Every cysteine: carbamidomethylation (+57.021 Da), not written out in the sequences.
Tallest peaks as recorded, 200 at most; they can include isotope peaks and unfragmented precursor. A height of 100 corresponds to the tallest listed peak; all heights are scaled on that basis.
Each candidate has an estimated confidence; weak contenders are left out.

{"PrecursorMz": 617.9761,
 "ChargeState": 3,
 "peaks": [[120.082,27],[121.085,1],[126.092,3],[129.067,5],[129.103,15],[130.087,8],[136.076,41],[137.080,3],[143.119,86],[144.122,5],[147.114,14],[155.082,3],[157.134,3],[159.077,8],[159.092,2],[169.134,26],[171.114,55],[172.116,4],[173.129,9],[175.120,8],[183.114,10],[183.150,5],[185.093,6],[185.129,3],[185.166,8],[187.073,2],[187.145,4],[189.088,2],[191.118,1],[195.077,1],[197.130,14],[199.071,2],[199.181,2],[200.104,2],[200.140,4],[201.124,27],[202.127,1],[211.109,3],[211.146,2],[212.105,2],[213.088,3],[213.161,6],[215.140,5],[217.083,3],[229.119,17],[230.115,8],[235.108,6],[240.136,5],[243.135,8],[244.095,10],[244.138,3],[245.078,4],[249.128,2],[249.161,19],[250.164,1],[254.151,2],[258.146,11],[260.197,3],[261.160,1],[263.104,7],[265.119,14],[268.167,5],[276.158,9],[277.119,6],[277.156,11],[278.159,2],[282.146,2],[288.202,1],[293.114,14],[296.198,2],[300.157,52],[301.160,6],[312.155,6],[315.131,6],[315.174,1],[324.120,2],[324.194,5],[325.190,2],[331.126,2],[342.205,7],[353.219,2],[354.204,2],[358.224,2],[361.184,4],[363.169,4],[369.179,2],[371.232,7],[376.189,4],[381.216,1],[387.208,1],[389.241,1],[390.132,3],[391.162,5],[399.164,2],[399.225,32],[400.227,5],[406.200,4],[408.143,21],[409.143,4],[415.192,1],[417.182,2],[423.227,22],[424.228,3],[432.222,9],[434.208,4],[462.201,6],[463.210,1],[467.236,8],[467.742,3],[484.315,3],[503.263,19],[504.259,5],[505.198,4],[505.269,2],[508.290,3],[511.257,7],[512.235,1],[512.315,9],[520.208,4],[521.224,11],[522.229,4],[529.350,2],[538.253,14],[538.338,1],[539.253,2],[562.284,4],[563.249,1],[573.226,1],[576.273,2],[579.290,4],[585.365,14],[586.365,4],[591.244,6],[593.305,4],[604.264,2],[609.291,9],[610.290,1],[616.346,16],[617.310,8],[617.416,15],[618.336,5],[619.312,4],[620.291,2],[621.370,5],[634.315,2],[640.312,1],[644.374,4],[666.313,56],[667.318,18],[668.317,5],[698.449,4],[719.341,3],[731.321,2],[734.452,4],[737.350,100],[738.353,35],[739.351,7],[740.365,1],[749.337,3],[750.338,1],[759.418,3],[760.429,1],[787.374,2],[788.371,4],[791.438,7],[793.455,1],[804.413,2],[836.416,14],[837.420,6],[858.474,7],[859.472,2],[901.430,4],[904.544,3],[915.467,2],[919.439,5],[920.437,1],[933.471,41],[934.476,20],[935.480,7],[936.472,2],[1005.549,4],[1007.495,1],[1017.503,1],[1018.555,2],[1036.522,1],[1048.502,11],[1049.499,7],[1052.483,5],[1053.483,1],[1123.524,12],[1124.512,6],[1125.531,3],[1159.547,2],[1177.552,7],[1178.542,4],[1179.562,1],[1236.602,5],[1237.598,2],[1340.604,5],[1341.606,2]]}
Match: GIEVIYEDPVAGADFEK - 99%
Formula: C84H126N18O29
Precursor error: +6.8 ppm
Residues whose order the peaks leave open: G1-I2
Peak assignments:
immonium F 120.082
immonium F M+1 121.085
int. AG 129.067
y1-H2O 129.103
y1-NH3 130.087
immonium Y 136.076
immonium Y M+1 137.080
a2 143.119
a2 M+1 144.122
y1 147.114
int. AD-CO 159.077
int. PV-CO 169.134
b2 171.114
b2 M+1 172.116
int. DP-CO 185.093
int. VI-CO 185.166
int. AD 187.073
int. PV 197.130
int. AGA 200.104
int. EV-CO 201.124
int. EV-CO M+1 202.127
int. EV-H2O 211.109
int. DP 213.088
int. VI 213.161
int. IE-CO 215.140
int. ED-CO 217.083
int. EV 229.119
int. DF-CO 235.108
int. IE 243.135
int. GAD 244.095
int. IE M+1 244.138
int. ED 245.078
int. IY-CO 249.161
int. IY-CO M+1 250.164
y2-H2O 258.146
int. DF 263.104
int. YE-CO 265.119
int. PVA 268.167
y2 276.158
int. FE 277.119
int. IY 277.156
int. IY M+1 278.159
b3-H2O 282.146
int. YE 293.114
b3 300.157
b3 M+1 301.160
int. DPV 312.155
int. AGAD 315.131
int. IEV-H2O 324.194
int. PVAG 325.190
int. IEV 342.205
y7^2 369.179
a4 371.232
b4-H2O 381.216
int. YED-H2O 390.132
int. GADF 391.162
b4 399.225
b4 M+1 400.227
y3-NH3 406.200
int. YED 408.143
int. YED M+1 409.143
y3 423.227
y3 M+1 424.228
y9^2 467.236
y9^2 M+1 467.742
a5 484.315
int. YEDP 505.198
int. EVIY 505.269
int. PVAGAD 511.257
b5 512.315
y4-NH3 521.224
y4-NH3 M+1 522.229
y4 538.253
y4 M+1 539.253
y5 609.291
y5 M+1 610.290
y6 666.313
y6 M+1 667.318
y6 M+2 668.317
y7-H2O 719.341
y7 737.350
y7 M+1 738.353
y7 M+2 739.351
b7 804.413
y8 836.416
y8 M+1 837.420
b8-H2O 901.430
y9-H2O 915.467
b8 919.439
b8 M+1 920.437
y9 933.471
y9 M+1 934.476
y9 M+2 935.480
y10 1048.502
y10 M+1 1049.499
y11-H2O 1159.547
y11 1177.552
y12 1340.604
y12 M+1 1341.606

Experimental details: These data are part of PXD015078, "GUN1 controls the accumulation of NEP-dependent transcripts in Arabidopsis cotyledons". Sample organism: Arabidopsis thaliana. Experimental condition: strain: Col-0; genotype: wild type; material: seedlings (cotyledons); treatment: none (no lincomycin); time: 6 days after sowing; extract: soluble protein fraction. Digestion was done with trypsin. Instrument | Q Exactive.